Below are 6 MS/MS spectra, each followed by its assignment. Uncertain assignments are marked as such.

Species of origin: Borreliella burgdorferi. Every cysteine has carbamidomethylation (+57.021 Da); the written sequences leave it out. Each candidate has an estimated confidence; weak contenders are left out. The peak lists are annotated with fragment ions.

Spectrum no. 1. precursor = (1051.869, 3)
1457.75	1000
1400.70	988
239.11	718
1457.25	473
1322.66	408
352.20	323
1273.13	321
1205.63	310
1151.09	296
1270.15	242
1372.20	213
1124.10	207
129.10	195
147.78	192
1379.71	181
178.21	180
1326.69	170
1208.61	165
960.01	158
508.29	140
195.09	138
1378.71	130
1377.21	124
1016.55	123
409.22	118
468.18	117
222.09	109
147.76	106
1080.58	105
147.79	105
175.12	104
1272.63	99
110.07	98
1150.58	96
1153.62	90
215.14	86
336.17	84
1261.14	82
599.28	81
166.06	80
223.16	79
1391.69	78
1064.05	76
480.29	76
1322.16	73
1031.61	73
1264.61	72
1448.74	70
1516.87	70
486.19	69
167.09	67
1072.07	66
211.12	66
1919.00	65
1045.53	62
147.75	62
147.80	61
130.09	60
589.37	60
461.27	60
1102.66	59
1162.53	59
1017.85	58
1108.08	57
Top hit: no peptide assigned

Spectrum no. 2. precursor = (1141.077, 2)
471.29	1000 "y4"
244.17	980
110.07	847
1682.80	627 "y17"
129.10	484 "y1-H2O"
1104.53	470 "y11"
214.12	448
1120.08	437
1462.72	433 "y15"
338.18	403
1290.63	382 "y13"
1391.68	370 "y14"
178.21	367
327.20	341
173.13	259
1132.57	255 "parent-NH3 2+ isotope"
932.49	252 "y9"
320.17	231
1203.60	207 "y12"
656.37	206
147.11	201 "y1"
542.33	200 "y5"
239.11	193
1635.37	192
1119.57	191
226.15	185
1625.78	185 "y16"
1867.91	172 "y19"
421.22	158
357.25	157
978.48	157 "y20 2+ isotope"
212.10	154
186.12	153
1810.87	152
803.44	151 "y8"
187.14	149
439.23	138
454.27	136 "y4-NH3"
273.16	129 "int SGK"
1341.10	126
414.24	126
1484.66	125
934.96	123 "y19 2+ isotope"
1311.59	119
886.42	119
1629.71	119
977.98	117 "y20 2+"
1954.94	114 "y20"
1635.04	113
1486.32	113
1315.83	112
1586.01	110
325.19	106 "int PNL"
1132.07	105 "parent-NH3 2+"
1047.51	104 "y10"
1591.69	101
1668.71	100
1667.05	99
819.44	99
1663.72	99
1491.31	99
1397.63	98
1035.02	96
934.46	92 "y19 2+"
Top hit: (+42.01)-GILSGKGYATSVGDEGGFAPNLK via the M+1 peak
Match probability: 99%
Modifications: acetylation on the N-terminus
Explained intensity: 44%
Backbone bonds with an ion: 15 of 22
Order taken from the database: G1-L3, G5-K6, G16-F18, P20-L22

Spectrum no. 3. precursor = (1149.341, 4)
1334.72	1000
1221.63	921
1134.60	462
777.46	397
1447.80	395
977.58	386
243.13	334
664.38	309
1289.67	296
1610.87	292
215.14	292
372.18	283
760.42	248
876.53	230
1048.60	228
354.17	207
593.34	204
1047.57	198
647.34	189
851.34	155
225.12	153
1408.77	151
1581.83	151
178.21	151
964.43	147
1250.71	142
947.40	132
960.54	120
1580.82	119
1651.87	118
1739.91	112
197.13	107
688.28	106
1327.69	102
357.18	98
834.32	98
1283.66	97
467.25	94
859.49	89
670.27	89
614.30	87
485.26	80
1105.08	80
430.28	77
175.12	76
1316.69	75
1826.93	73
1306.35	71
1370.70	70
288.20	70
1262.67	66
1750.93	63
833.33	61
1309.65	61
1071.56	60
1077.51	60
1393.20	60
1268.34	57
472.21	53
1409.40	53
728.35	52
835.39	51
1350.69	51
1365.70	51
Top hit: none found

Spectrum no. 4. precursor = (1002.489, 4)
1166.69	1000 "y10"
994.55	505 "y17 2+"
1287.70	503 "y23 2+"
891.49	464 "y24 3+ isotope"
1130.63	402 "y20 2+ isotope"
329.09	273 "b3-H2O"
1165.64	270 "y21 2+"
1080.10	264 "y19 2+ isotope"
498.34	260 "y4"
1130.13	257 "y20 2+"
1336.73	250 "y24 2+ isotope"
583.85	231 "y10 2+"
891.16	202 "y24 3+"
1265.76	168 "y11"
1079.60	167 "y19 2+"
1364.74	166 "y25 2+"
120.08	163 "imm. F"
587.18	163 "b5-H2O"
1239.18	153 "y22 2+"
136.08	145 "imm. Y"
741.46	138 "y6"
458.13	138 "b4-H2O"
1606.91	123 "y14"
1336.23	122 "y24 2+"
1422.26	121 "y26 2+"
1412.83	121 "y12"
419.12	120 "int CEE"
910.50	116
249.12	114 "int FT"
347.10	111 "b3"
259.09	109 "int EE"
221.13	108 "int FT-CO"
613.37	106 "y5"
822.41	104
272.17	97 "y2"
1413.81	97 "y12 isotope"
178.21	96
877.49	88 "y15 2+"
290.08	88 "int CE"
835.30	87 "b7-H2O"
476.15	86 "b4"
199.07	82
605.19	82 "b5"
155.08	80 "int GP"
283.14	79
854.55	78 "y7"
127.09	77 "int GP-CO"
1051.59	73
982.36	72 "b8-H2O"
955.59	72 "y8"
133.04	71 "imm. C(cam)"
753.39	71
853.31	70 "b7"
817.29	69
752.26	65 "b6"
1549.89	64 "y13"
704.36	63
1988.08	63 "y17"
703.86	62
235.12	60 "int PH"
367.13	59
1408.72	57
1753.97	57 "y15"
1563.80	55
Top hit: EGCEEFTFYDGPPFATGLPHFGHFVPNTIKDIIPR via the M+1 peak
Match probability: 99%
Modifications: only the fixed ones
Explained intensity: 90%
Backbone bonds with an ion: 26 of 34
Order taken from the database: E1-C3, F8-Y9, G17-L18, P19-H20, P26-N27, P34-R35

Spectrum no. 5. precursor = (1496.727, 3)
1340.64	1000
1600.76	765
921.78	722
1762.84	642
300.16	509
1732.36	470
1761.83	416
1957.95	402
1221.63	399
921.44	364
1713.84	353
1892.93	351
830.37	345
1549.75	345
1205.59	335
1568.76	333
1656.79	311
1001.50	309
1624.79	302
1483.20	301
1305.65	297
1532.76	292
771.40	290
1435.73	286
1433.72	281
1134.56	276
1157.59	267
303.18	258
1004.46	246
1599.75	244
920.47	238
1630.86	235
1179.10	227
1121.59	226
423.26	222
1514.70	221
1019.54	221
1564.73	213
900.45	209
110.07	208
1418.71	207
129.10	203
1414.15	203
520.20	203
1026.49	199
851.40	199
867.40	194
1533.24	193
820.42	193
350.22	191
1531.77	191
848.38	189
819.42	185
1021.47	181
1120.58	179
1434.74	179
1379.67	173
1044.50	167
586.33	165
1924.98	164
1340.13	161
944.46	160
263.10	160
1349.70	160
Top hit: unidentified

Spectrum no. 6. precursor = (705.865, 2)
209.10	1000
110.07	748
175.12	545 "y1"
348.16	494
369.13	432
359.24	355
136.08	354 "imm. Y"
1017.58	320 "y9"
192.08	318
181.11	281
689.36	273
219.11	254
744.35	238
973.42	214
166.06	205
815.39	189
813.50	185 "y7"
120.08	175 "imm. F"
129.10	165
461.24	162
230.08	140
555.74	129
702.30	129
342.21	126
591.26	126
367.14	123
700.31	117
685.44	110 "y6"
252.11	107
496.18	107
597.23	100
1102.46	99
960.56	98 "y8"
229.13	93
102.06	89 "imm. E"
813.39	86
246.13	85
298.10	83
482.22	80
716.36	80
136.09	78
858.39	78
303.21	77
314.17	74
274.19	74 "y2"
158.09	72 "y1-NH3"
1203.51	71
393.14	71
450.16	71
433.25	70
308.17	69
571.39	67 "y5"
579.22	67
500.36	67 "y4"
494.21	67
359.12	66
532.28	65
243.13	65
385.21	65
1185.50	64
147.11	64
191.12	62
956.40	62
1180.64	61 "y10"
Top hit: (+42.01)-GEYGFQNALIVR via the M+2 peak
Match probability: 90%
Modifications: acetylation on the N-terminus
Explained intensity: 21%
Backbone bonds with an ion: 9 of 11
Order taken from the database: G1-E2